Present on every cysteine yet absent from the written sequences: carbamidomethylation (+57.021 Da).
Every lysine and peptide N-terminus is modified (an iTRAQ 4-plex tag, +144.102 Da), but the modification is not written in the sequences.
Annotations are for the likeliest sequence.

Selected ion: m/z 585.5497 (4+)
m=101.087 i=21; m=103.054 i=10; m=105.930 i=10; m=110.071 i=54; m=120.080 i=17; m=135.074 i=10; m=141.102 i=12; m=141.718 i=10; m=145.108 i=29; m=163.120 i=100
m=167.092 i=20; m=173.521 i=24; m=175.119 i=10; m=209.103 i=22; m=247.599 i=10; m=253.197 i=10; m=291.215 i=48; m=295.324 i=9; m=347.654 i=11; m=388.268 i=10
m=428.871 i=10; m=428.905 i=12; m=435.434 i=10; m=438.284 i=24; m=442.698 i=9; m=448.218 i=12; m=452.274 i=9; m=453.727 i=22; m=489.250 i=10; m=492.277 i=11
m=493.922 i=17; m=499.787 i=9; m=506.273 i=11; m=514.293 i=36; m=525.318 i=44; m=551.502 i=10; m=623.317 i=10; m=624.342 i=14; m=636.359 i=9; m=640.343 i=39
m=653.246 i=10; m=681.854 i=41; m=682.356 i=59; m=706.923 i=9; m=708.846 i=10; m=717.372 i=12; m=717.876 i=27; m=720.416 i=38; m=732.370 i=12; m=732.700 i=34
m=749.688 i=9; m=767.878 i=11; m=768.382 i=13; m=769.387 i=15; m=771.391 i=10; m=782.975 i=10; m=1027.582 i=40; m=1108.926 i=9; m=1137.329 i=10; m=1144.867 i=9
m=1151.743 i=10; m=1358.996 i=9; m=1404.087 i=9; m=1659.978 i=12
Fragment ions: immonium H 110.071, immonium F 120.080, cleaved tag 145.108, y1 291.215, y2 438.284, y6++ 453.727, y7++ 489.250, y3 525.318, y4-NH3 623.317, b8++ 624.342, y4 640.343, b9++ 681.854, b9++ iso1 682.356, b10++ 717.372, y5 769.387
Rank 1: HQEHKGEIDAHEDSFK [confident, 99%]
Mods: only the fixed ones; Calculated monoisotopic mass: 2338.1667 Da; Error: +1.3 ppm; Bond coverage: 8 of 15; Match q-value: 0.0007; Protein's organism: Homo sapiens

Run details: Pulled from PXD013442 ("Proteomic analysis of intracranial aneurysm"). Taxon: Homo sapiens. Pooled tissue disrupted in liquid nitrogen, lysed in 0.5% SDS/100 mM TEAB, BCA assay; serum pooled and depleted with MARS-14 column; iTRAQ labelling; LC-MS/MS on LTQ Orbitrap. Conditions of this sample: material: brain vessel tissue; groups in itraq mix: control and three intracranial aneurysm subgroups (pooled). Protease: trypsin. Data were collected with HCD fragmentation on LTQ Orbitrap.